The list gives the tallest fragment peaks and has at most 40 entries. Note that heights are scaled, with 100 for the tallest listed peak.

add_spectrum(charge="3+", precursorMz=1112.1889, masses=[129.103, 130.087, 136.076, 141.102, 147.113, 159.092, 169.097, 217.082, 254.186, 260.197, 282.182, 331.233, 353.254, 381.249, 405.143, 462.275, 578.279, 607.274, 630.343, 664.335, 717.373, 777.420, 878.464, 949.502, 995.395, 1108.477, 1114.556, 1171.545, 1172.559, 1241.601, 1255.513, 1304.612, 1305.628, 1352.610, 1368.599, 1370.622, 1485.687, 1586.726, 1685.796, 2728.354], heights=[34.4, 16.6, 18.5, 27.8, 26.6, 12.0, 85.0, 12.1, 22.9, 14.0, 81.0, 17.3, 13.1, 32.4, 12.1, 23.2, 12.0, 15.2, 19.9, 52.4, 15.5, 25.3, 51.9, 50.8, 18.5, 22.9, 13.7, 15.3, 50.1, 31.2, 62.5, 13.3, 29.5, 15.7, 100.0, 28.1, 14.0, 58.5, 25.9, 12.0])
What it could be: {"AKYEDGDTDLM[Oxidation]IPAIVTDEEYATISDMAIK": "99%"}
Modified residues: oxidation on M11
Molecular formula: C144H228N32O54S2
Mass error: -2.1 ppm
Intensity explained: 80%
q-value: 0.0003
Precursor neutral mass: 3333.545 Da
Peak annotations: 1368.60: b12 | 169.10: int(PA) | 282.18: int(IPA) | 1255.51: b11 | 1586.73: y14 | 664.34: y6 | 878.46: y8 | 949.50: y9 | 129.10: y1-H2O | 381.25: int(PAIV) | 1241.60: y11 | 1370.62: b25-H2O 2+ | 141.10: int(PA-CO) | 147.11: y1 | 1685.80: y15 | 777.42: y7 | 462.28: y4 | 1108.48: b10 | 136.08: Imm-Y | 995.40: b9 | 331.23: y3 | 130.09: y1-NH3 | 607.27: b5 | 260.20: y2 | 1485.69: y13 | 217.08: int(DT) | 405.14: int(SDMA)

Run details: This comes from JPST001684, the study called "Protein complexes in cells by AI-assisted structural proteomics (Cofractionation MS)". The sample under study is from Bacillus subtilis subsp. subtilis str. 168. B. subtilis 168 cells crosslinked in cell with DSSO or untreated, lysed, native size-exclusion co-fractionation, trypsin digestion, C18 cleanup; label-free LC-MS/MS on Q Exactive HF with Ultimate 3000, 90 min gradient; MaxQuant peak lists. Conditions of this sample: strain: 168. Proteins were proteolysed with trypsin.